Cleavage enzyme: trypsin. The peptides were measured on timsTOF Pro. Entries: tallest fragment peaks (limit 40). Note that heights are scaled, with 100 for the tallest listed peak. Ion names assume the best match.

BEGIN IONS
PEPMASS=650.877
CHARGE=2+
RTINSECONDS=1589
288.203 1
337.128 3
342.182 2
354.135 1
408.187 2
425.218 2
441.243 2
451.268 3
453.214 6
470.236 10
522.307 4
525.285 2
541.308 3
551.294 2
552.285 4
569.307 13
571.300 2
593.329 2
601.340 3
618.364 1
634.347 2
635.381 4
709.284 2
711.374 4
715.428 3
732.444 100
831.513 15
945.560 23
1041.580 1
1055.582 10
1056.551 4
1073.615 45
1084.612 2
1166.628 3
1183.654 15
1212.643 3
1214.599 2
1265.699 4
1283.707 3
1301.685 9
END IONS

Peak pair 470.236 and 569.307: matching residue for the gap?
Here the gap is 99.071, a match for valine (V) with its residue mass of 99.068.

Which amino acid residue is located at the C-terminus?
Arginine (R).

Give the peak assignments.
m/z 732.444: y6
m/z 1073.615: y9
m/z 945.560: y8
m/z 831.513: y7
m/z 569.307: b5
m/z 470.236: b4
m/z 453.214: b4-NH3
m/z 522.307: y4
m/z 552.285: b5-NH3
m/z 601.340: y10++
m/z 541.308: a5
m/z 451.268: y3
m/z 551.294: b5-H2O
m/z 618.364: y5-NH3
m/z 288.203: y2

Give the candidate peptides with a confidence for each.
VQQNVPLAYIR (confidence 99%)

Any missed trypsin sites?
Missed cleavages: none.

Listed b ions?
b4 and b5.